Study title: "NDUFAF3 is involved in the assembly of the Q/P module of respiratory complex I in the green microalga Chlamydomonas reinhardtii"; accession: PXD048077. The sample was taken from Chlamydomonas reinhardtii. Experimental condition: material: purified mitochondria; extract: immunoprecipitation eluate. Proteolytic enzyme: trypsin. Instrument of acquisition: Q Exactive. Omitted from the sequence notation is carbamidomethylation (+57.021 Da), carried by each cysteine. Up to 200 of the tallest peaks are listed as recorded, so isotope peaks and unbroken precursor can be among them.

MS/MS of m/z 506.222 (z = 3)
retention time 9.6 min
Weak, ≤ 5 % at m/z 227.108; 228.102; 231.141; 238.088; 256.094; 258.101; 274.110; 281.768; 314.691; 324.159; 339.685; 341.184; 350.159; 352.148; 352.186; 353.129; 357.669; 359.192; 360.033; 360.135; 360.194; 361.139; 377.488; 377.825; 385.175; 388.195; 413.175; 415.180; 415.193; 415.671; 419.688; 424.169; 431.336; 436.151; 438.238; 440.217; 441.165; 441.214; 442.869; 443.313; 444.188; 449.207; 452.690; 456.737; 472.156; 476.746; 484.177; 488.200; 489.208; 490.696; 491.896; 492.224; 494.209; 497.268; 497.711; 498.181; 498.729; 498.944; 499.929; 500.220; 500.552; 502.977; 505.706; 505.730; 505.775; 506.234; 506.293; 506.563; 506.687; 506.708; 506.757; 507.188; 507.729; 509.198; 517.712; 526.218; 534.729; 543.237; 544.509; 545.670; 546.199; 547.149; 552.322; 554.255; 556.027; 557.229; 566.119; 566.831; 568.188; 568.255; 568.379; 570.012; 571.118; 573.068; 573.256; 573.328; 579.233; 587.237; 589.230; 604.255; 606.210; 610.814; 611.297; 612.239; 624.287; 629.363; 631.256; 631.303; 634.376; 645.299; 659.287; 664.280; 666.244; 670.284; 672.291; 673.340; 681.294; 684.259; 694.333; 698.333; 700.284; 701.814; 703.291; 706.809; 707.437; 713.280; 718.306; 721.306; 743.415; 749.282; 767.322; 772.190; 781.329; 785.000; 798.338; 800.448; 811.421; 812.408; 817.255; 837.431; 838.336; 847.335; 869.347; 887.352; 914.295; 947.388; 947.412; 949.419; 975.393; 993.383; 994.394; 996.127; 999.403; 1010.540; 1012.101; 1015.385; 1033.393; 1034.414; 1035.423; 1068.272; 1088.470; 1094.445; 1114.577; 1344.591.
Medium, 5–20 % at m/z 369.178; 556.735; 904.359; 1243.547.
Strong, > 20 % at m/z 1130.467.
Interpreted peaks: y3 +GHH = 350.159, y7 = 718.306, y8 +E = 847.335, y9 +G = 904.359, y9^2 = 452.690, y11 +PE = 1130.467, y12 +L = 1243.547, y13 +T = 1344.591, b3 +DGT = 274.110, b14^2 = 681.294, y7-18 = 700.284, y8-18^2 = 415.180, y11-18^2 = 556.735, b3-18 = 256.094, b4-18 = 369.178, b8-18 = 781.329, b14-18^2 = 672.291, p-18^3 = 500.220, p-17^3 = 500.552, int. GESS = 361.139, int. PEGESS = 587.237
Sequences that fit:
  DGTLPEGESSGHGHH	90%
Modified residues: none
Molecular formula: C61H89N21O25
Monoisotopic mass: 1515.6338 Da
Cleavages seen: 8 of 14
Protein match: Uncharacterized protein (CHLRE_17g725400v5, A8J6N0)
Residues: 110-124
Protein's organism: Chlamydomonas reinhardtii